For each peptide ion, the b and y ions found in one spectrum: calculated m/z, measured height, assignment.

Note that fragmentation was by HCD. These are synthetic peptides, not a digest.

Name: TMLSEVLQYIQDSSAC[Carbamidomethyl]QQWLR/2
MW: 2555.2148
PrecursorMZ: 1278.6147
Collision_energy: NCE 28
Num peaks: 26
175.119 268 y1
233.095 183 b2
288.203 204 y2
346.180 100 b3
433.212 43 b4
474.282 354 y3
562.254 251 b5
602.341 228 y4
661.323 561 b6
730.399 181 y5
774.407 271 b7
890.430 502 y6
902.465 350 b8
948.457 37 y15++
961.467 380 y7
1048.499 464 y8
1065.529 533 b9
1135.531 561 y9
1178.613 212 b10
1250.558 602 y10
1306.671 34 b11
1378.617 999 y11
1491.701 608 y12
1654.764 379 y13
1782.823 147 y14
1895.907 107 y15

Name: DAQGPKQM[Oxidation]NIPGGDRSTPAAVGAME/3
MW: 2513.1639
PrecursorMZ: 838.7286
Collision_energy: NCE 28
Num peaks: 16
148.060 475 y1
279.101 999 y2
407.159 289 y4
493.722 458 b9++
550.264 569 b10++
725.358 197 b7
745.355 248 y8
764.875 765 y16++
885.415 344 b17++
969.460 262 b19++
1004.979 999 b20++
1054.513 498 b21++
1083.024 562 b22++
1099.520 280 b10
1118.542 930 b23++
1415.658 299 y15

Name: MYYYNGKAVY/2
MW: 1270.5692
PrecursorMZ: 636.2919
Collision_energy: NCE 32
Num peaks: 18
182.081 518 y1
281.150 66 y2
295.111 999 b2
458.174 279 b3
480.282 84 y4
489.240 29 y8++
496.221 24 b8++
537.303 173 y5
621.238 23 b4
651.346 235 y6
735.281 14 b5
792.302 16 b6
814.409 283 y7
920.397 39 b7
977.473 227 y8
991.434 241 b8
1090.503 50 b9
1140.536 40 y9

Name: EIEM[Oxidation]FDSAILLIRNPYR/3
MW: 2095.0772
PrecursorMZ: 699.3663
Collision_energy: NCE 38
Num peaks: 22
175.119 405 y1
243.134 119 b2
338.182 13 y2
353.193 13 y5++
372.177 36 b3
409.735 30 y6++
435.235 124 y3
466.277 61 y7++
522.819 103 y8++
549.278 124 y4
579.361 131 y9++
614.880 164 y10++
658.396 999 y11++
705.379 19 y5
715.909 512 y12++
789.444 541 y13++
818.463 33 y6
862.961 20 y14++
927.483 17 y15++
931.547 28 y7
1044.631 27 y8
1157.715 7 y9

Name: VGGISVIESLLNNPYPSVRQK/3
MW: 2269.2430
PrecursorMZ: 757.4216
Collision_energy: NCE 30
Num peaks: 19
147.113 191 y1
214.119 400 b3
414.235 112 b5
431.272 99 y3
487.775 87 y8++
513.303 80 b6
544.796 51 y9++
617.373 61 y5
658.359 149 y11++
714.426 772 y6
758.418 999 y13++
822.939 355 y14++
879.481 478 y15++
929.015 584 y16++
974.542 796 y8
1029.073 716 y18++
1088.585 353 y9
1202.628 245 y10
1315.712 87 y11

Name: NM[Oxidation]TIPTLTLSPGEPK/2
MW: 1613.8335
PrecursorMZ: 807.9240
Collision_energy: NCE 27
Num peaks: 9
244.166 43 y2
262.086 280 b2
363.133 178 b3
476.217 67 b4
527.282 184 y5
570.319 823 y11++
614.314 80 y6
1139.631 999 y11
1252.715 92 y12

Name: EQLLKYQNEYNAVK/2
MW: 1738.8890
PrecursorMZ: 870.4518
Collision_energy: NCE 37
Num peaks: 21
147.113 275 y1
246.181 195 y2
258.108 999 b2
317.218 114 y3
371.193 489 b3
431.261 135 y4
484.277 43 b4
573.793 13 b9++
594.325 140 y5
628.817 55 y10++
723.367 61 y6
775.435 70 b6
837.410 150 y7
903.493 38 b7
965.469 120 y8
1017.536 21 b8
1128.532 343 y9
1146.579 48 b9
1256.627 149 y10
1369.711 73 y11
1482.795 23 y12

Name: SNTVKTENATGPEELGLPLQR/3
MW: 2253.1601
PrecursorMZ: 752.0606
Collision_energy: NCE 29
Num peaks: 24
175.119 203 y1
202.082 108 b2
257.161 89 y4++
303.130 77 b3
303.178 35 y2
402.198 51 b4
513.314 817 y4
576.325 218 y10++
604.835 37 y11++
626.398 141 y5
665.318 56 b13++
683.420 999 y6
729.839 106 b14++
760.384 58 b7
796.504 256 y7
814.892 41 b16++
925.547 162 y8
945.464 101 b9
1046.511 126 b10
1054.589 51 y9
1103.533 143 b11
1151.642 107 y10
1208.663 107 y11
1458.671 48 b14